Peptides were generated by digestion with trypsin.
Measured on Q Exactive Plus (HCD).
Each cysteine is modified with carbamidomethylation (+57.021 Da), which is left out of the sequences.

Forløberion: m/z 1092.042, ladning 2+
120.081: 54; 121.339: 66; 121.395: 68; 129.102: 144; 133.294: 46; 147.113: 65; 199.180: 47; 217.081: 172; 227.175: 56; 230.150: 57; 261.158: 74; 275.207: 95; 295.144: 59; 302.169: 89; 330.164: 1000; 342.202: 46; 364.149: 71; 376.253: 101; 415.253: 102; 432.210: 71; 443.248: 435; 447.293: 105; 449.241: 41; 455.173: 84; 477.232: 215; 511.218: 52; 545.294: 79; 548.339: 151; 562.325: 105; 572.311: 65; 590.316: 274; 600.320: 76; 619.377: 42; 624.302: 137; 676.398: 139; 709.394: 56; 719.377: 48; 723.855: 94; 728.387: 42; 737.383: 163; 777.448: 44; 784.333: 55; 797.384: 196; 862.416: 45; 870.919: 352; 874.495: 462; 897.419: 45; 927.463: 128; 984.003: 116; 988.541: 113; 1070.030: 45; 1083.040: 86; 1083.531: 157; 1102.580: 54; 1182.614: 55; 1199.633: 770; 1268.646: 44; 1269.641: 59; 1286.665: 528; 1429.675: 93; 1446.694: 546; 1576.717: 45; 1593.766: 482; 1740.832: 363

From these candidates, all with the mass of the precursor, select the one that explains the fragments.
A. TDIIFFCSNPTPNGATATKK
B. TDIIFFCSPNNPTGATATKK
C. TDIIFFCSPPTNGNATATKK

Choice B, TDIIFFCSPNNPTGATATKK. Match counts for b and y ions: 25 for A, 28 for B and 24 for C.

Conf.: very high
Ions assigned: 147.113 y1 | 275.207 y2 | 376.253 y3 | 447.293 y4 | 548.339 y5 | 619.377 y6 | 676.398 y7 | 777.448 y8 | 874.495 y9 | 988.541 y10 | 1102.580 y11 | 1199.633 y12 | 600.320 y12++ | 1286.665 y13 | 1446.694 y14 | 723.855 y14++ | 1593.766 y15 | 797.384 y15++ | 1740.832 y16 | 870.919 y16++ | 927.463 y17++ | 984.003 y18++ | 217.081 b2 | 330.164 b3 | 443.248 b4 | 590.316 b5 | 737.383 b6 | 897.419 b7 | 129.102 y1-H2O | 1182.614 y12-NH3 | 1268.646 y13-H2O | 1269.641 y13-NH3 | 1429.675 y14-NH3 | 572.311 b5-H2O | 719.377 b6-H2O | 302.169 a3 | 415.253 a4 | 562.325 a5 | 709.394 a6 | 1083.040 precursor-H2O++ | 1083.531 precursor-NH3++ | 199.180 internal-II-CO | 227.175 internal-II | 230.150 internal-TK | 261.158 internal-IF | 295.144 internal-FF | 342.202 internal-DII | 455.173 internal-FFC | 120.081 immonium F